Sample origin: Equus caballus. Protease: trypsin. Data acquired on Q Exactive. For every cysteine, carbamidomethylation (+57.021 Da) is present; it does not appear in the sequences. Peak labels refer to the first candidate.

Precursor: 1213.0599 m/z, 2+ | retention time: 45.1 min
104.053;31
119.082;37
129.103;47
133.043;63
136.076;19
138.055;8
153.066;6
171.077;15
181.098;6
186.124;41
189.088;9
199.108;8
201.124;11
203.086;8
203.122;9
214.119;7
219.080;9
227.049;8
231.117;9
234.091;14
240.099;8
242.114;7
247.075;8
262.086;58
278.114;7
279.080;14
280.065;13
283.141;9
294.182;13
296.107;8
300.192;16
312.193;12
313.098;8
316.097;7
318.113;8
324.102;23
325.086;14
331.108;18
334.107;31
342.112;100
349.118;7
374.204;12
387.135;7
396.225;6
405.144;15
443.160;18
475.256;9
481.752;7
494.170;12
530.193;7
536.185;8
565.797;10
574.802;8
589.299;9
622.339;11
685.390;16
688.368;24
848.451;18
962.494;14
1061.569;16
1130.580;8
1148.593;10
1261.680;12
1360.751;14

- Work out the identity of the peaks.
  342.112 y2 +CY
443.160 y3 +T
530.193 y4 +S
189.088 b2 +ST
374.204 b4 +GK
685.390 b7 +PTL
848.451 b8 +Y
962.494 b9 +N
1061.569 b10 +V
1148.593 b11 +S
574.802 b11²⁺
1261.680 b12 +L
1360.751 b13 +V
324.102 y2-H2O
171.077 b2-H2O
1130.580 b11-H2O
565.797 b11-H2O²⁺
622.339 b12-H2O²⁺
294.182 int PTL-H2O
300.192 int VSL
312.193 int PTL
316.097 int MSD-H2O
318.113 int DMA
331.108 int STC-H2O
334.107 int MSD
349.118 int STC
405.144 int SDMA
475.256 int PTLY
589.299 int PTLYN
688.368 int PTLYNV
104.053 Imm-M
133.043 Imm-C(cam)
136.076 Imm-Y

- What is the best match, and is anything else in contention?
  STGKPTLYNVSLVMSDMASTCY
Certainty: near certain, 99%

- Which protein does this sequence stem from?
  Ig mu chain C region (IGHM, A0A9L0S925), residues 498 to 519.

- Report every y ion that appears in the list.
  y2, y3 and y4.